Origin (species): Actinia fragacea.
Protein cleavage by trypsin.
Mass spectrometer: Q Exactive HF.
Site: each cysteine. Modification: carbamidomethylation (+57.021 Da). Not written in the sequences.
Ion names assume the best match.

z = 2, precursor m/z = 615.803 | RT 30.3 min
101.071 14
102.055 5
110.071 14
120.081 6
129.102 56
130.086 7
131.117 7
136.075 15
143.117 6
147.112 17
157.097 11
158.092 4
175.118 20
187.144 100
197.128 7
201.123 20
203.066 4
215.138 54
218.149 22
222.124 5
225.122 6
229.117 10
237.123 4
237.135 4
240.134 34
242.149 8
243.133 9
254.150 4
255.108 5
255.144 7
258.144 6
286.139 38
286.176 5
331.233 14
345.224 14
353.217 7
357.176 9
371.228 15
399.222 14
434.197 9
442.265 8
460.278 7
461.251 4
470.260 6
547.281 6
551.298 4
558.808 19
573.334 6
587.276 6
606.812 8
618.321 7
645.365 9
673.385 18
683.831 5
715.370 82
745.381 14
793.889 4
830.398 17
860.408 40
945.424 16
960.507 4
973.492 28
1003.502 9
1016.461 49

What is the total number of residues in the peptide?
Length: 12 residues.

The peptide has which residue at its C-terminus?
R (arginine).

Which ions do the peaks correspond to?
y1 (175.12), y4 (434.20), y5 (547.28), y6 (618.32), y7 (715.37), y8 (830.40), y9 (945.42), y10 (1016.46), b2 (215.14), b3 (286.18), y1-NH3 (158.09), b2-H2O (197.13), a2 (187.14), internal-LSG-H2O (240.13), internal-LSG (258.14)

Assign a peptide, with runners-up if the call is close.
TLADDPALSGDR
Certainty: 99%

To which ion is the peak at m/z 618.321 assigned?
Ion y6 is the peak at m/z 618.321: the last 6 residues (ALSGDR), charge 1+.